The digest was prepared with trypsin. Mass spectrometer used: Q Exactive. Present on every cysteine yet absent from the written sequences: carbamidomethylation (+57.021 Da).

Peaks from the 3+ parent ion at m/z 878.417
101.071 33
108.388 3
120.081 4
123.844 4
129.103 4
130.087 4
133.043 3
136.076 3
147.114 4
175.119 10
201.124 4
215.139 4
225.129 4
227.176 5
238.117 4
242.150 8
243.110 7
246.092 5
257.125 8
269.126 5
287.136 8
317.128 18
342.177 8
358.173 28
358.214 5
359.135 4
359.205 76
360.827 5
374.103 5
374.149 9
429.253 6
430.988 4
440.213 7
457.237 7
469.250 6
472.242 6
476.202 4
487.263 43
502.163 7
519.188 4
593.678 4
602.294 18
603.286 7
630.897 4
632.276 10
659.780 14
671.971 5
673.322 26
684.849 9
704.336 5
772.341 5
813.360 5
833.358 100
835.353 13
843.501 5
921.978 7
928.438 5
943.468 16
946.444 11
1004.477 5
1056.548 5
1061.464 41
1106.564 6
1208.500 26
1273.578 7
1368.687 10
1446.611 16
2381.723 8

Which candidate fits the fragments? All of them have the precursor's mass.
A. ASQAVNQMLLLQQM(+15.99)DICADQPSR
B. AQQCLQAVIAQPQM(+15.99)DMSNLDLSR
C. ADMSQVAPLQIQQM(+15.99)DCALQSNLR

A fits best. Matched b and y fragment ions: 14 for A, 2 for B and 2 for C.

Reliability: 0.99
Ion assignments:
- y1, 175.119
- y3, 359.205
- y4, 487.263
- y5, 602.294
- y6, 673.322
- y7, 833.358
- y8, 946.444
- y9, 1061.464
- y10, 1208.500
- b3, 287.136
- b4, 358.173
- b5, 457.237
- b9, 943.468
- b10, 1056.548
- y3-NH3, 342.177
- y4-H2O, 469.250
- y8-H2O, 928.438
- y11-H2O++, 659.780
- y12-H2O, 1446.611
- b3-H2O, 269.126
- b5-NH3, 440.213
- b8-NH3, 813.360
- int(LL), 227.176
- int(LQ), 242.150
- int(NQ), 243.110
- int(QQ), 257.125
- int(MLL), 358.214
- int(NQM), 374.149
- int(QQM(+15.99)D), 519.188
- imm. Q, 101.071
- imm. C(cam), 133.043